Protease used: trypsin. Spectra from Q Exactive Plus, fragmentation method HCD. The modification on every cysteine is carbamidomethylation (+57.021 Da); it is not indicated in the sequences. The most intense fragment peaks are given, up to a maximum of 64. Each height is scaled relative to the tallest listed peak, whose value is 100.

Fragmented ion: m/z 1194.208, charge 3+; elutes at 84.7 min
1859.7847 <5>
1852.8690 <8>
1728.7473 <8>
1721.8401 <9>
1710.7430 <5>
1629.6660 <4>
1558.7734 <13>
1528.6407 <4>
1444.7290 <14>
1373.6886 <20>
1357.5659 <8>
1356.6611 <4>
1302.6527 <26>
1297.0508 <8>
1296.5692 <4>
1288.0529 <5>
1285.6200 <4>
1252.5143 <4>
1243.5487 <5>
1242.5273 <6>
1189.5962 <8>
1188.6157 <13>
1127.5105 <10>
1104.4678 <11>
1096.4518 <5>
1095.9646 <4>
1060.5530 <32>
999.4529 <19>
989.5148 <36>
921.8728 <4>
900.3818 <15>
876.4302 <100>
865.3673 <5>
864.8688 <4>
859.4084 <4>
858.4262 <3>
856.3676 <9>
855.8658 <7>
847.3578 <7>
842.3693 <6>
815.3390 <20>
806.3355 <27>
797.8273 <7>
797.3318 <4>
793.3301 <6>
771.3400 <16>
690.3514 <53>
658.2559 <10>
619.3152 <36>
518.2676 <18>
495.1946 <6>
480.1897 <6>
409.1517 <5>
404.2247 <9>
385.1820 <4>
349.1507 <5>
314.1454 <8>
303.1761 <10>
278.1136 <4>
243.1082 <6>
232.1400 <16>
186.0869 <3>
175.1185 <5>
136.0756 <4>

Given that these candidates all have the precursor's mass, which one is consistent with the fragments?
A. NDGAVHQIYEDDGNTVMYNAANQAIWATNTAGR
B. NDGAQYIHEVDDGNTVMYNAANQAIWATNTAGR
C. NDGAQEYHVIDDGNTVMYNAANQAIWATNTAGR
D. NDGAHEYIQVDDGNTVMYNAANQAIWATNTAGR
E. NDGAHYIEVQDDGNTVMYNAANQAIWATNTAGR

Choice E (NDGAHYIEVQDDGNTVMYNAANQAIWATNTAGR). Per candidate, the matched b and y ions number 28 for A, 28 for B, 28 for C, 30 for D and 32 for E.

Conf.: very high
Fragment ions:
Imm-Y: 136.0756
y1: 175.1185
int. NA: 186.0869
y2: 232.1400
int. NQ: 243.1082
int. YN: 278.1136
y3: 303.1761
int. ANQ: 314.1454
int. YNA: 349.1507
int. AANQ: 385.1820
y4: 404.2247
int. MYN: 409.1517
int. MYNA: 480.1897
b5: 495.1946
y5: 518.2676
y6: 619.3152
b6: 658.2559
y7: 690.3514
b7: 771.3400
b15-18^2+: 806.3355
b15^2+: 815.3390
b16-18^2+: 855.8658
b16-17^2+: 856.3676
y8-18: 858.4262
y8-17: 859.4084
b16^2+: 864.8688
b16^2+ isotope: 865.3673
y8: 876.4302
b8: 900.3818
y9: 989.5148
b9: 999.4529
y10: 1060.5530
b20^2+: 1104.4678
b10: 1127.5105
y11: 1188.6157
b11: 1242.5273
b23-17^2+: 1252.5143
y12-17: 1285.6200
b24-17^2+: 1288.0529
y12: 1302.6527
y13-17: 1356.6611
b12: 1357.5659
y13: 1373.6886
y14: 1444.7290
b14: 1528.6407
y15: 1558.7734
b15: 1629.6660
b16-18: 1710.7430
y16: 1721.8401
b16: 1728.7473
y17: 1852.8690
b17: 1859.7847